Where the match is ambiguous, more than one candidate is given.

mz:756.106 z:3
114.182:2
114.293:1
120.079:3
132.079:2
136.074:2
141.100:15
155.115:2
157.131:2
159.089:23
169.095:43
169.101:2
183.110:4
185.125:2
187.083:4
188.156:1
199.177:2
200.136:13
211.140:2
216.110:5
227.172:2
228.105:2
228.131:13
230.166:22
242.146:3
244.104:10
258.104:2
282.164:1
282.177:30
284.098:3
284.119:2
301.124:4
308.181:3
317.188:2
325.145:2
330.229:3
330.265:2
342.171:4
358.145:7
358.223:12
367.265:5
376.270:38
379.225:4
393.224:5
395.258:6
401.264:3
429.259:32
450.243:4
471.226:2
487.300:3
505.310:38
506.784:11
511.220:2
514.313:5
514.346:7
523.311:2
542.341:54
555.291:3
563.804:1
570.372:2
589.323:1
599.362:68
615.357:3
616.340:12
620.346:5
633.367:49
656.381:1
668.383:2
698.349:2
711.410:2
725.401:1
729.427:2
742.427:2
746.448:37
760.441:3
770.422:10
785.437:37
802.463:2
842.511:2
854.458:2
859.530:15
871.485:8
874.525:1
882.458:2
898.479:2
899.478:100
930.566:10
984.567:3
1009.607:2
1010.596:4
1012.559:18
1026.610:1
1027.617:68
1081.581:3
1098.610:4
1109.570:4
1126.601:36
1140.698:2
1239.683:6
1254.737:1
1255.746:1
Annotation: 376.270 y1; 505.310 y2; 633.367 y3; 317.188 y3(2+); 746.448 y4; 859.530 y5; 930.566 y6; 1027.617 y7; 514.313 y7(2+); 1140.698 y8; 1254.737 y9; 358.223 b1; 429.259 b2; 542.341 b3; 599.362 b4; 785.437 b5; 899.478 b6; 1012.559 b7; 1126.601 b8; 1239.683 b9; 487.300 y2-H2O; 615.357 y3-H2O; 616.340 y3-NH3; 308.181 y3-H2O(2+); 729.427 y4-NH3; 842.511 y5-NH3; 1009.607 y7-H2O; 1010.596 y7-NH3; 882.458 b6-NH3; 1109.570 b8-NH3; 330.229 a1; 401.264 a2; 514.346 a3; 871.485 a6; 984.567 a7; 1098.610 a8; 141.100 PA-CO internal; 157.131 AI-CO internal; 169.095 PA internal; 185.125 AI internal; 199.177 LL-CO internal; 200.136 NI-CO internal; 211.140 IP internal; 216.110 GW-CO internal; 227.172 LL internal; 228.131 NI internal; 242.146 LQ internal; 244.104 GW internal; 258.104 QE internal; 282.177 IPA internal; 301.124 WN internal; 342.171 NIN internal; 358.145 GWN internal; 395.258 IPAL internal; 471.226 IGWN internal; 523.311 PALLQ internal; 159.089 immonium W; 230.166 intact tag; 1255.746 y9 iso1
Potential peptides:
1. (+229.16)-QAIGWNINIPALLQEK(+229.16) [confident, 99%]
Mods: a TMT 6/10/11-plex tag on the N-terminus and a TMT 6/10/11-plex tag on K16; Molecular formula: C99[13C]8H174N24[15N]2O27; Theoretical neutral mass: 2265.3251 Da; Intensity explained: 89%; Backbone bonds with an ion: 15 of 15; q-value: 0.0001; Organism: Mus musculus

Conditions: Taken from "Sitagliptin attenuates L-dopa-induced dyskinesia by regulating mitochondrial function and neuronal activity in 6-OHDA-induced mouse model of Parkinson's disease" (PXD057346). The sample comes from Mus musculus. The digesting enzyme was trypsin. Measured on Orbitrap Exploris 240 (HCD).